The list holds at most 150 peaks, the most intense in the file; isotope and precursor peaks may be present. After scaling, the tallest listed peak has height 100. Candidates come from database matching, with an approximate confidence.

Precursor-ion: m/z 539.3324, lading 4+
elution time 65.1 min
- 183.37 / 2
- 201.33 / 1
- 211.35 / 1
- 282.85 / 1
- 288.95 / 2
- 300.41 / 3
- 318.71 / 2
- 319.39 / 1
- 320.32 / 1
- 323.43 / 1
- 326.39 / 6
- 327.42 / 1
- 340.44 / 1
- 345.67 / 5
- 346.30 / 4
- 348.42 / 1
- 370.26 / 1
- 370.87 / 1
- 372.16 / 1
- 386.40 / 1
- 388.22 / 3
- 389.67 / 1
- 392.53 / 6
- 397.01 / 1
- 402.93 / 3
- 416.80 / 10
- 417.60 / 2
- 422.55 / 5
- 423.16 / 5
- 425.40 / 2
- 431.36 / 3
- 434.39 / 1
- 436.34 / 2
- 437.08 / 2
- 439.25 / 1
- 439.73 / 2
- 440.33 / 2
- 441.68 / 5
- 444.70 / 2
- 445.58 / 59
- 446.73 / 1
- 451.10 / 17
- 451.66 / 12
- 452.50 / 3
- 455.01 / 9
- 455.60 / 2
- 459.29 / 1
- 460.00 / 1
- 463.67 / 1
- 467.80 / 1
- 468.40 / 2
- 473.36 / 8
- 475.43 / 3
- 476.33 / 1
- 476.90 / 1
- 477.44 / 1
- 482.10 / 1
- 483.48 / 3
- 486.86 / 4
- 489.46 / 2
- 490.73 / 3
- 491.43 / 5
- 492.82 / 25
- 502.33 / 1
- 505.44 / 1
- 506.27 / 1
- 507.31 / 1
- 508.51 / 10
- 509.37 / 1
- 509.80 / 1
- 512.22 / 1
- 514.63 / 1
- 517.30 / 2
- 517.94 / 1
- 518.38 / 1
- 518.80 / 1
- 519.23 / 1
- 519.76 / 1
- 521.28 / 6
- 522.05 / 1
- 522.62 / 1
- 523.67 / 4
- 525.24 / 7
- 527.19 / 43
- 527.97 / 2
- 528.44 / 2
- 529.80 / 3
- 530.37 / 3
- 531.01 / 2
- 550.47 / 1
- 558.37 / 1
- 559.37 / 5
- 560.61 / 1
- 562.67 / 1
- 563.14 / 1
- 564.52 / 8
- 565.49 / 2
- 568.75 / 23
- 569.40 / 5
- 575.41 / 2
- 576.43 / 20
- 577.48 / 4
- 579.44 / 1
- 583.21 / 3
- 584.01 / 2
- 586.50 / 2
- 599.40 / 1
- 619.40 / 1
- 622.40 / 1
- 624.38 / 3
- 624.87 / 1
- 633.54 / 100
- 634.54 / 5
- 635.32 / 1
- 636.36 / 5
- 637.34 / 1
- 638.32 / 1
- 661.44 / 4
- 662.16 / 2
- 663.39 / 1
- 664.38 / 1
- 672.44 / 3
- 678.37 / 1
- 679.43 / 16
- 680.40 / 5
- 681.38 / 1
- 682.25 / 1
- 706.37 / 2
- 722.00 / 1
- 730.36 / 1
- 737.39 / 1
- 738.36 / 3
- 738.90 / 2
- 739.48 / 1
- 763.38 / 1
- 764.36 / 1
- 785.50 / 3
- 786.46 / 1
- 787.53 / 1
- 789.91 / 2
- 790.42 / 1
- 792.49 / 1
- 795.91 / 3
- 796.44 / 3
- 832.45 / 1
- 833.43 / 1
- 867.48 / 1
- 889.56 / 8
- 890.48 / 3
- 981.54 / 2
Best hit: (tmtpro)-GITPC(cam)K(tmtpro)PIDIK(tmtpro)
How sure: high, 99%
Calculated mass: 2153.3064 Da
Mass error: -2.7 ppm
Matched intensity: 45%
Bond coverage: 6 of 10
Protein's organism: Homo sapiens
Neutral mass: 2153.300 Da
Order taken from the database: G1-I2, P4-K6, P7-I8
Explained peaks: 445.58 is y5++, 451.10 is y1+, 475.43 is b2+, 476.33 is b2+ isotope, 527.19 is y8+++, 564.52 is y2+, 565.49 is y2+ isotope, 576.43 is b3+, 577.48 is b3+ isotope, 633.54 is b6++, 679.43 is y3+, 680.40 is y3+ isotope, 889.56 is y5+, 890.48 is y5+ isotope

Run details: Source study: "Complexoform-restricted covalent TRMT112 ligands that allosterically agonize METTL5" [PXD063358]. Species sampled: Homo sapiens. Experimental condition: strain: Ramos; material: cells; extract: streptavidin enrichment of probe-labelled proteins (protein-directed ABPP); method: TMT multiplex, MS3, Orbitrap; multiplexed conditions: DMSO or competitors FWG-1A, FWG-1B, FWG-2A, FWG-2B (50 µM, 3 h) followed by alkyne probes FWG-3A, FWG-3B, FWG-4A, FWG-4B (10 µM, 1 h); fraction: 09. Protein cleavage by trypsin. Peptide fragmentation: CID. The fragment scans are low resolution (about ±0.5 m/z).